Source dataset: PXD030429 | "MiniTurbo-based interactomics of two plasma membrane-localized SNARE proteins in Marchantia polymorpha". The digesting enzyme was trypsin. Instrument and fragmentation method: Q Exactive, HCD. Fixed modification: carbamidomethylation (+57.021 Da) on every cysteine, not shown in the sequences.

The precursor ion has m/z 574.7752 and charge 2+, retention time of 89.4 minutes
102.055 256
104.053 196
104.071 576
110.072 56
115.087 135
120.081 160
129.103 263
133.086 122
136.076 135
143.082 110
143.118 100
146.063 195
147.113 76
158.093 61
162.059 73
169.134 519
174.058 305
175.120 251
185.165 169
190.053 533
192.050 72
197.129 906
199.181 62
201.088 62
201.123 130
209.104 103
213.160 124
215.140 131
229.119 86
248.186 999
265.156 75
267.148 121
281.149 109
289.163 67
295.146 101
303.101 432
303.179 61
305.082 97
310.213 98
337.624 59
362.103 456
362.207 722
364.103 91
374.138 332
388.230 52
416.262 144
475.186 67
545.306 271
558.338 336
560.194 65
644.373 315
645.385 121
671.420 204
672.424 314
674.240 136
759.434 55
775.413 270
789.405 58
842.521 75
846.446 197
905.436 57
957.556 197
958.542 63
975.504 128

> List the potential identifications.
* [Acetyl]-MEAMVELQR (confident, 99%)

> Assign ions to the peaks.
303.101 b2, 374.138 b3, 644.373 y5, 174.058 b1, 545.306 y4, 775.413 y6, 102.055 imm. E, 175.120 y1, 846.446 y7, 104.053 imm. M, 146.063 a1, 416.262 y3, 158.093 y1-NH3, 303.179 y2

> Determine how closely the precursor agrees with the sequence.
The theoretical value, m/z 574.7756, yields a relative error of -0.6 ppm.

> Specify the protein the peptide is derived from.
Elongator complex protein 3 (AXG93_3309s1260, A0A176W4J5), residues 1 to 9.

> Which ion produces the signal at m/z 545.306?
The peak at m/z 545.306 is the ion y4, which here means the last 4 residues (ELQR), charge 1+.

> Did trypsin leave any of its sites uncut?
No missed sites.